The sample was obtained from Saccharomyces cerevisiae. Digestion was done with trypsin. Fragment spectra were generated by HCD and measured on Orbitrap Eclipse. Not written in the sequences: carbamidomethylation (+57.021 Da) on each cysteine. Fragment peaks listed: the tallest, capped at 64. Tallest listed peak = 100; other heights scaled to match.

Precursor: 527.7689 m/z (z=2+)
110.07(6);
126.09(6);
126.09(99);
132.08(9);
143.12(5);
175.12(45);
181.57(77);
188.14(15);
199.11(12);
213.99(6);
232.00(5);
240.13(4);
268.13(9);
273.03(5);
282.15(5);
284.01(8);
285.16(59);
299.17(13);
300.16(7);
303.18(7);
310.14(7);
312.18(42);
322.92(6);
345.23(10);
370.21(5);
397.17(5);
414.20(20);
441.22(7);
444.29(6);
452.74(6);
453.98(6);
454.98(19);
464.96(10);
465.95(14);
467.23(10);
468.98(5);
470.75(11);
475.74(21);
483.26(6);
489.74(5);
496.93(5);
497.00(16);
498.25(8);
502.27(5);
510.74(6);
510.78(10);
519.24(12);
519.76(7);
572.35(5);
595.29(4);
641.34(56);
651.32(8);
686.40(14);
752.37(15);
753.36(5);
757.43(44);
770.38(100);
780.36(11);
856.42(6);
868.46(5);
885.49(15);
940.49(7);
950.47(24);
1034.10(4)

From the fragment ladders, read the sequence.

The precursor appears at m/z 527.7689 with charge 2+; its neutral mass is 1053.523 Da.

y ions: C-terminus first, starting mass water plus a proton (19.018):
y1 175.12: +156.10 = R
y2 312.18: +137.06 = H
y3 441.22: +129.04 = E
y5 641.34: +200.12 = a mass that would fit L/I + S, or T + V
y6 770.38: +129.04 = E
y(n) 940.49: +170.11 = a mass that would fit A + V, or G + L/I
Last y ion to MH+: 114.04 = N

From a start of one proton (1.007), the b ions read from the N-terminal end:
b2 285.16: +284.15 = a mass that would fit Q + R
b3 414.20: +129.04 = E

These singly charged ions give only part of the sequence: N{170.11}E{200.12}EHR.

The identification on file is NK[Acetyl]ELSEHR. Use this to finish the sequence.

170.11: K[Acetyl], 170.106 by calculation
200.12: LS, 200.116 by calculation
The peptide's calculated mass is 1053.520 Da.

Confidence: 99%
Marked peaks: y1 (175.12), y2 (312.18), y3 (441.22), y5 (641.34), y6 (770.38), y7 (940.49), y7²⁺ (470.75), b2 (285.16), b3 (414.20), y6-H2O (752.37), y6-NH3 (753.36), b2-NH3 (268.13), b3-NH3 (397.17), imm(H) (110.07), imm(K(ac)-NH3) (126.09), imm(K(ac)) (143.12)